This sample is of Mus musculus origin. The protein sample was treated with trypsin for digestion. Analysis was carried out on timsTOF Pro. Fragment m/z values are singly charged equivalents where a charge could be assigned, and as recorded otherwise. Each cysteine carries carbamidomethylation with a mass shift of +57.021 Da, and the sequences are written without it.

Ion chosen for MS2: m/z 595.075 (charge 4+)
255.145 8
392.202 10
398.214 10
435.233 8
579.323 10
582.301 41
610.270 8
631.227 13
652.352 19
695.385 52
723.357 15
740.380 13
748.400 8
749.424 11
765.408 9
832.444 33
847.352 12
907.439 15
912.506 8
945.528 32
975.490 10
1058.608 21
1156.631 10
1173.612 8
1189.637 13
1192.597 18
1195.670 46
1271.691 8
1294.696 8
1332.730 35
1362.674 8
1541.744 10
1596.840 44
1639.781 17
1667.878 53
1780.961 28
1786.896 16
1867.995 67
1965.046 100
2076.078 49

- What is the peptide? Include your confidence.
  IGIEPSLATYHHIIHLFYPR (0.99)

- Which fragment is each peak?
  435.233 -> y3, 582.301 -> y4, 695.385 -> y5, 832.444 -> y6, 945.528 -> y7, 1058.608 -> y8, 1195.670 -> y9, 1332.730 -> y10, 748.400 -> y11^2, 1596.840 -> y12, 1667.878 -> y13, 1780.961 -> y14, 1867.995 -> y15, 1965.046 -> y16, 255.145 -> y2-17, 2076.078 -> y17-18

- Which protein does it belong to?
  Small ribosomal subunit protein mS39 (Ptcd3, Q14C51), residues 362 to 381.

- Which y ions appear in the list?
  y3, y4, y5, y6, y7, y8, y9, y10, y11, y12, y13, y14, y15 and y16.

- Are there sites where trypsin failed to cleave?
  Count: 0.

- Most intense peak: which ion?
  The ion at m/z 1965.046 is y16, corresponding to the last 16 residues (PSLATYHHIIHLFYPR), charge 1+.